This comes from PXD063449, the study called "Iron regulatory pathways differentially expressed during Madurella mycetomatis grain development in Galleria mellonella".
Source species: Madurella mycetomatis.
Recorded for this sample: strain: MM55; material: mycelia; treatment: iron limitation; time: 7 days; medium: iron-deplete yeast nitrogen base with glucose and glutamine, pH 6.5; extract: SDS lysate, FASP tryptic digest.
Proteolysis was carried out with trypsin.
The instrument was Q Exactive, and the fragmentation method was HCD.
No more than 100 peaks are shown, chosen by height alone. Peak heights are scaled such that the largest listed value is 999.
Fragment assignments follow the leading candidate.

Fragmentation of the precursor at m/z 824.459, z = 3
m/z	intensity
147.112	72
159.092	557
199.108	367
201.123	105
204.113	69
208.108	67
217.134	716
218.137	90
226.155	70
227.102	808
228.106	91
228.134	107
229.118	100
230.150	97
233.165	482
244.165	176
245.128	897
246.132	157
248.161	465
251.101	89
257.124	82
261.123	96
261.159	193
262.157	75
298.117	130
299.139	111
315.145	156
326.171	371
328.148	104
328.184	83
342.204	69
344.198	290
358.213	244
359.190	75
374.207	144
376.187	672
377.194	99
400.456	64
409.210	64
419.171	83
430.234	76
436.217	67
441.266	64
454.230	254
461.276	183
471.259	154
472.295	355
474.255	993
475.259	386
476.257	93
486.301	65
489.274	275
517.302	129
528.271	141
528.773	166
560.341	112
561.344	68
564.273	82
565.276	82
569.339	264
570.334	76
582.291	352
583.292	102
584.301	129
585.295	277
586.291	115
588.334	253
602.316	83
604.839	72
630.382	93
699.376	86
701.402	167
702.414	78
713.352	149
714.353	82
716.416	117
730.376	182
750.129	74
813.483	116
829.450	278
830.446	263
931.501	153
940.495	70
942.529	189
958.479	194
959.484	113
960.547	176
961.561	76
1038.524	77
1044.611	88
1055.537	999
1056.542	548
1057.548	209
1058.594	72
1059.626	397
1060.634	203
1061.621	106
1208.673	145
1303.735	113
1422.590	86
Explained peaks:
* 147.11 = y1
* 199.11 = internal PE-CO
* 217.13 = internal PF-CO
* 218.14 = internal PF-CO M+1
* 226.16 = internal KP
* 227.10 = internal PE
* 228.11 = internal PE M+1
* 228.13 = internal VQ
* 229.12 = y4-NH3++
* 230.15 = y2-H2O
* 233.17 = a2
* 245.13 = internal PF
* 246.13 = internal PF M+1
* 248.16 = y2
* 257.12 = internal QQ
* 261.16 = b2
* 326.17 = internal PEV
* 328.15 = internal PET
* 328.18 = internal DLV
* 342.20 = internal LDL
* 344.20 = internal PFV
* 358.21 = internal PFL
* 359.19 = y3-H2O
* 376.19 = b3
* 377.19 = b3 M+1
* 454.23 = internal PEVQ
* 461.28 = a4
* 471.26 = b4-H2O
* 472.30 = internal VKPF
* 474.26 = y4
* 475.26 = y4 M+1
* 489.27 = b4
* 528.27 = y9++
* 528.77 = y9++ M+1
* 560.34 = a5
* 561.34 = a5 M+1
* 570.33 = b5-H2O
* 582.29 = internal PEVQQ
* 583.29 = internal PEVQQ M+1
* 584.30 = y5-H2O
* 585.30 = y5-NH3
* 588.33 = b5
* 602.32 = y5
* 701.40 = internal PFVPFL
* 713.35 = y6-NH3
* 714.35 = y6-NH3 M+1
* 730.38 = y6
* 813.48 = b7
* 829.45 = y7
* 830.45 = y7 M+1
* 942.53 = y16++
* 958.48 = y8
* 959.48 = y8 M+1
* 960.55 = b8
* 1038.52 = y9-NH3
* 1055.54 = y9
* 1056.54 = y9 M+1
* 1057.55 = y9 M+2
* 1059.63 = b9
* 1060.63 = b9 M+1
* 1303.74 = b11
Candidate: FLDLVKPFVPFLPEVQQPETK
Probability: 99%
Modifications: none
Molecular formula: C120H183N25O31
Explained intensity: 78%
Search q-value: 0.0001
Taxon: Madurella mycetomatis
Precursor neutral mass: 2470.355 Da